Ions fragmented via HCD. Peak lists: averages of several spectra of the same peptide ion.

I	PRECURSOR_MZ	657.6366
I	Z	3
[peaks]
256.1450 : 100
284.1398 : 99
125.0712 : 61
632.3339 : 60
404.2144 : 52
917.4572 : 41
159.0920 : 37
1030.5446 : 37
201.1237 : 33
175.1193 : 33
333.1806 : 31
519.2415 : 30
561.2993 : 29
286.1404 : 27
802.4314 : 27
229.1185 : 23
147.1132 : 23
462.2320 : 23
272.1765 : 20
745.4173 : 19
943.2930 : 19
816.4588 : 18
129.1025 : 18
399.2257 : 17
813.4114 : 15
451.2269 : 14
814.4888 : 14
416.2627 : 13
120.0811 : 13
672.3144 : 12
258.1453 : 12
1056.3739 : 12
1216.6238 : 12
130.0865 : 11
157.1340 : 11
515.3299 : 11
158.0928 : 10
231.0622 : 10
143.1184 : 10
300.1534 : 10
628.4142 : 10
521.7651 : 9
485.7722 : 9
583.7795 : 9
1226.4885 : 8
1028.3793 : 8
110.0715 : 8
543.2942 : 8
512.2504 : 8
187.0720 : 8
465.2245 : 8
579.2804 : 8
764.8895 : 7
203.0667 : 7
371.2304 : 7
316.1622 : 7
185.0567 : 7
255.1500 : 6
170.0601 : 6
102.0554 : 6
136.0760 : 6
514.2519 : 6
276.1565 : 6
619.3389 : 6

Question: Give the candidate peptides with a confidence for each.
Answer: DDDPSFDELVALAVETGR with a sodium ion in place of a proton (+21.982 Da); the site is not settled
Est. probability: 99%

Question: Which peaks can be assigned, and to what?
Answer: 632.3339 -> y6; 917.4572 -> y17++; 175.1193 -> y1; 333.1806 -> y3; 561.2993 -> y5; 802.4314 -> y15++; 462.2320 -> y4; 745.4173 -> y7; 943.2930 -> b8; 816.4588 -> y8; 120.0811 -> imm. F; 1056.3739 -> b9; 158.0928 -> y1-NH3; 300.1534 -> int AVE; 1226.4885 -> b11; 1028.3793 -> a9; 543.2942 -> y5-H2O; 316.1622 -> y3-NH3; 102.0554 -> imm. E

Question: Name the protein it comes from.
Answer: PTS system mannose-specific EIIAB component (manX, P69797), residues 106 to 123.

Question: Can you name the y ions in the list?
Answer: y1, y3, y4, y5, y6, y7, y8, y15 and y17.

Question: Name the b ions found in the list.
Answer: b8, b9 and b11.

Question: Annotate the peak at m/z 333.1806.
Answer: The signal at m/z 333.1806 corresponds to y3, namely the last 3 residues (TGR), charge 1+.